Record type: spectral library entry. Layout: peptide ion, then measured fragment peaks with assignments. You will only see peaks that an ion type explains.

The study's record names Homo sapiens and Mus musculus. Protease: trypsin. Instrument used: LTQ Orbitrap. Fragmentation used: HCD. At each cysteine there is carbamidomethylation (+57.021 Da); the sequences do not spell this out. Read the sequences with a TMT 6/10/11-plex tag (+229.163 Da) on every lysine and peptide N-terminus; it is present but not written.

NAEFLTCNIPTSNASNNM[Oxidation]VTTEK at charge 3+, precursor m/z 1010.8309
• 120.080/6 imm(F)
• 133.043/8 imm(C(cam))
• 230.169/32 tag ion
• 262.085/8 int(TC)
• 275.080/11 int(CN)
• 344.212/15 b1
• 376.275/30 y1
• 387.255/7 a2
• 400.182/6 int(PTSN)
• 415.250/14 b2
• 471.218/8 int(PTSNA)
• 505.317/17 y2
• 516.297/12 a3
• 544.292/77 b3
• 606.365/26 y3
• 663.365/16 a4
• 691.359/100 b4
• 707.411/48 y4
• 776.448/13 a5
• 804.443/62 b5
• 806.479/18 y5
• 887.481/17 b6-H2O
• 889.517/14 y6-CH4SO
• 905.491/29 b6
• 1003.559/9 y7-CH4SO
• 1037.526/10 a7
• 1065.521/16 b7
• 1117.602/7 y8-CH4SO
• 1151.569/9 a8
• 1179.563/54 b8
• 1204.632/10 y9-CH4SO
• 1264.652/6 a9
• 1292.645/10 b9
Match probability: 99%

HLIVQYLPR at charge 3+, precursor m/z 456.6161
• 110.071/9 imm(H)
• 136.076/10 imm(Y)
• 158.092/5 y1-NH3
• 175.119/14 y1
• 184.118/5 b1++
• 228.134/14 int(VQ)
• 230.170/49 tag ion
• 240.660/4 b2++
• 255.145/36 y2-NH3
• 264.134/6 int(QY-CO)
• 272.171/25 y2
• 292.129/6 int(QY)
• 339.234/14 a1
• 367.229/100 b1
• 385.254/8 y3
• 391.197/7 int(VQY)
• 452.318/10 a2
• 480.313/85 b2
• 548.318/29 y4
• 593.397/23 b3
• 659.350/17 y5-NH3
• 676.376/25 y5
• 692.464/5 b4
• 775.444/20 y6
Match probability: 99%